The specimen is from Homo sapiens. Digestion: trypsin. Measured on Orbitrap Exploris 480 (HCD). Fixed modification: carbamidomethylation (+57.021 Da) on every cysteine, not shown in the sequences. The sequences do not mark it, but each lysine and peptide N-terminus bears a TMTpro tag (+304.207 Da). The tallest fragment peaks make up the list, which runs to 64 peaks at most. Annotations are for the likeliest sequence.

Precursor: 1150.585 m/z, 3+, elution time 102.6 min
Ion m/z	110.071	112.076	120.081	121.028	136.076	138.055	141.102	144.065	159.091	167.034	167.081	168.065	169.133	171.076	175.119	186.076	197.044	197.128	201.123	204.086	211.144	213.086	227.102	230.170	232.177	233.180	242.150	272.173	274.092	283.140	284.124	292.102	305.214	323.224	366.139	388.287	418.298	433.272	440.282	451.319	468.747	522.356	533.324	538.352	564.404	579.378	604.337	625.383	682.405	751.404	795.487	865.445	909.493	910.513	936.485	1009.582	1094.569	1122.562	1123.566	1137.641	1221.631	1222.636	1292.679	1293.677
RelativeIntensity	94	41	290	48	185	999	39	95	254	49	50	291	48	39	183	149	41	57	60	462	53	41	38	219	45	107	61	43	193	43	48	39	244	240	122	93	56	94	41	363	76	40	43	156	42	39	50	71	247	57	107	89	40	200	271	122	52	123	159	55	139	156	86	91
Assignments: 451.319: y1, 120.081: F immonium, 936.485: b6, 159.091: W immonium, 682.405: y4, 305.214: cleaved tag, 910.513: y6, 136.076: Y immonium, 1123.566: b7+i, 1222.636: b8+i, 538.352: y2, 1221.631: b8, 1122.562: b7, 1009.582: y7, 795.487: y5, 433.272: b1, 1293.677: b9+i, 865.445: b5, 1292.679: b9, 625.383: y3, 751.404: b4, 1137.641: y8, 1094.569: a7, 604.337: b3
Sequences that fit:
* QGNFNAWVAGSYGNDQWLQVDLGSSK (confidence 0.99)
Mods: only the fixed ones
Molecular formula: C142[13C]14H231N37[15N]4O47
Intensity explained: 45%
Bond coverage: 16 of 25
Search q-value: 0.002
Stretches of unproven order: G2-N3, G10-L18